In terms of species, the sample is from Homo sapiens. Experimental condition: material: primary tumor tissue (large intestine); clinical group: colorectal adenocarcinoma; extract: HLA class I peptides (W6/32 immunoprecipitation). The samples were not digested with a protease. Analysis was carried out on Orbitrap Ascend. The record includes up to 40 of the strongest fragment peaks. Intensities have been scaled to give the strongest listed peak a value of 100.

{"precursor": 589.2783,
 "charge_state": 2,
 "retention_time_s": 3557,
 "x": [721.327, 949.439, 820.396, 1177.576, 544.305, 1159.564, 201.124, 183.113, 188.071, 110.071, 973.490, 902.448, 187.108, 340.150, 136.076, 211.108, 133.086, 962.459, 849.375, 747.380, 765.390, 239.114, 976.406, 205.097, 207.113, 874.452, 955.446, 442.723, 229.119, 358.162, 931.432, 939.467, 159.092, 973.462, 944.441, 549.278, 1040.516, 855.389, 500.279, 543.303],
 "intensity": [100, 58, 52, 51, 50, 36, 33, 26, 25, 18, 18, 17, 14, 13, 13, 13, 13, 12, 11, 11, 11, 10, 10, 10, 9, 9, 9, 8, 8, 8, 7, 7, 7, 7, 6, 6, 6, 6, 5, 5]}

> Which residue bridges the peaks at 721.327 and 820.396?
The gap equals 99.069 and corresponds to valine (V), which has a residue mass of 99.068.

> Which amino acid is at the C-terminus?
W (tryptophan).

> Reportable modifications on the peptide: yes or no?
Nope.

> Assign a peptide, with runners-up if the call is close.
1) EVEVGDRTSW	0.99

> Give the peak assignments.
721.327 is y6 | 949.439 is y8 | 820.396 is y7 | 201.124 is a2 | 340.150 is b3-H2O | 211.108 is b2-H2O | 205.097 is y1 | 955.446 is b9-H2O | 229.119 is b2 | 358.162 is b3 | 931.432 is y8-H2O | 159.092 is imm(W) | 973.462 is b9 | 549.278 is y4
Looks chimeric with: HTADVQLHAW [z=2] - 239.114 is b2 | 765.390 is b7 | 902.448 is b8 | 939.467 is y8 | 973.490 is b9 | 1040.516 is y9